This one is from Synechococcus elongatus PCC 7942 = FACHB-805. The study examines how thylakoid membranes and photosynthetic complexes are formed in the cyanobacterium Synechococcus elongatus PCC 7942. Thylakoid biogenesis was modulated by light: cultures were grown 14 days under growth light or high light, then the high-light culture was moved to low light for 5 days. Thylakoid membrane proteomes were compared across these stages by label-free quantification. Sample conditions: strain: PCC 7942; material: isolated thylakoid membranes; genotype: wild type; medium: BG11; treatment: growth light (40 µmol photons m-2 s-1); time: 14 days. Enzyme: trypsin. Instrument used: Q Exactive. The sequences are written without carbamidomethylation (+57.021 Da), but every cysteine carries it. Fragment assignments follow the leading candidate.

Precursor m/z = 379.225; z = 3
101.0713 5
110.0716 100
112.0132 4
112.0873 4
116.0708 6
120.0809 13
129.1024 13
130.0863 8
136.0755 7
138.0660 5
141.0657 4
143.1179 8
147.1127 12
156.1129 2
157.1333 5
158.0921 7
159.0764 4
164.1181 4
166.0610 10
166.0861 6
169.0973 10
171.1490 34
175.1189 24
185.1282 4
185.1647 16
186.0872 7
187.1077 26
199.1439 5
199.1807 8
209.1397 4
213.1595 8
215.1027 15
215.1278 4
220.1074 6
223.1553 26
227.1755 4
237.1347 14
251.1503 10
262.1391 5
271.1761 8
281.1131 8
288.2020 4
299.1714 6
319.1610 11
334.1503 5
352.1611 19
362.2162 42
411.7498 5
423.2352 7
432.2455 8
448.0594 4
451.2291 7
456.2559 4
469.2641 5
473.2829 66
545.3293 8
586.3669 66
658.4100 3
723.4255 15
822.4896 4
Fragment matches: y1 +R at 175.1189 | y2 +I at 288.2020 | y4 +GQ at 473.2829 | y5 +I at 586.3669 | y6 +H at 723.4255 | y6 2+ at 362.2162 | y7 +V at 822.4896 | y7 2+ at 411.7498 | y8 2+ +D at 469.2641 | b2 +VV at 199.1439 | y1-NH3 at 158.0921 | y2-NH3 at 271.1761 | y4-NH3 at 456.2559 | a2 at 171.1490 | int. GQ at 186.0872 | int. VD-CO at 187.1077 | int. VH-CO at 209.1397 | int. VD at 215.1027 | int. HI-CO at 223.1553 | int. VH at 237.1347 | int. HI at 251.1503 | int. IGQ at 299.1714 | int. DVH at 352.1611 | int. VDVH at 451.2291 | immonium Q at 101.0713 | immonium H at 110.0716 | immonium R-NH3 at 112.0873
Sequence: VVDVHIGQIR [99%]
Modified residues: none
Calculated mass: 1134.6509 Da
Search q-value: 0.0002
From protein: Two component transcriptional regulator, winged helix family (Synpcc7942_0556, Q31QT1)
Organism: Synechococcus elongatus
Observed mass: 1134.653 Da
Order not fixed by the main ion series: G7-Q8